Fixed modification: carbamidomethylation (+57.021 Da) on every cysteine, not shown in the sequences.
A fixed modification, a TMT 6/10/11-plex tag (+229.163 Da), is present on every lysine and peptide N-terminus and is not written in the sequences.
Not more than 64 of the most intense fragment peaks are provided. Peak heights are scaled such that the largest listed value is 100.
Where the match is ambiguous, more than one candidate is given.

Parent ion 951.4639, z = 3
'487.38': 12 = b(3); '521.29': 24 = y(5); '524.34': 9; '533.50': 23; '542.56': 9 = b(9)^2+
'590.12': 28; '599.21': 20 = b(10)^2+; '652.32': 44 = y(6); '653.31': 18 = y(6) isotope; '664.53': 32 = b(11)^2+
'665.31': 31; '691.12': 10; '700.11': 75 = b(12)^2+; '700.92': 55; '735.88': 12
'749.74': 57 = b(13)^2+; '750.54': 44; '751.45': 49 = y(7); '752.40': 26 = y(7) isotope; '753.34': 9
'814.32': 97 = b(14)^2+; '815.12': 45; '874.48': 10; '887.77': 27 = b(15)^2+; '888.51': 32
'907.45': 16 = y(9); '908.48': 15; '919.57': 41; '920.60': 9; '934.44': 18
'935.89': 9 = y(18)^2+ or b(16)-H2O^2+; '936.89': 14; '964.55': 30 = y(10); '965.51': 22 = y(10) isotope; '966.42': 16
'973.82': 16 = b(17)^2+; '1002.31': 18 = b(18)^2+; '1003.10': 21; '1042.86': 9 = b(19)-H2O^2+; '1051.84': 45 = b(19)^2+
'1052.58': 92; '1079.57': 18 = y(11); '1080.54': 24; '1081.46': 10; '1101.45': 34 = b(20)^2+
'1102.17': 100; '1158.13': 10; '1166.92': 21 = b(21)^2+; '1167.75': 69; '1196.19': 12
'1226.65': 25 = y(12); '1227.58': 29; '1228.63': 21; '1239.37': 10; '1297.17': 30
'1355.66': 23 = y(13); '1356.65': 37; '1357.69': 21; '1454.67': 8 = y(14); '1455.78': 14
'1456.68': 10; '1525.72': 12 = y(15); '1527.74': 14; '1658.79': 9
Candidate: AGEVHTGTTIMAVEFDGGVVMGSDSR (prob. 99%)
Elemental formula: C117[13C]4H195N32[15N]O42S2
Calculated monoisotopic mass: 2851.3683 Da
Precursor mass error: +0.5 ppm
Intensity explained: 46%
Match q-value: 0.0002
Organism: Homo sapiens
Order taken from the database: A1-E3, V4-T9, G22-R26

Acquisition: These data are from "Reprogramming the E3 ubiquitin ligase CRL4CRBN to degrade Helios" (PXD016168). The sample under study is from Homo sapiens. Experimental condition: run type: fraction series; strain: Jurkat; material: cells; health: T-cell acute lymphoblastic leukemia cell line; time: 4 hours; tmt channels: vehicle (DMSO) x3, ALV1 1 µM, ALV2 1 µM; fraction: 23. The digesting enzyme was trypsin. Instrument: Orbitrap Fusion Lumos; fragmentation: CID. Fragments were measured at unit resolution, so match them within 0.5 m/z.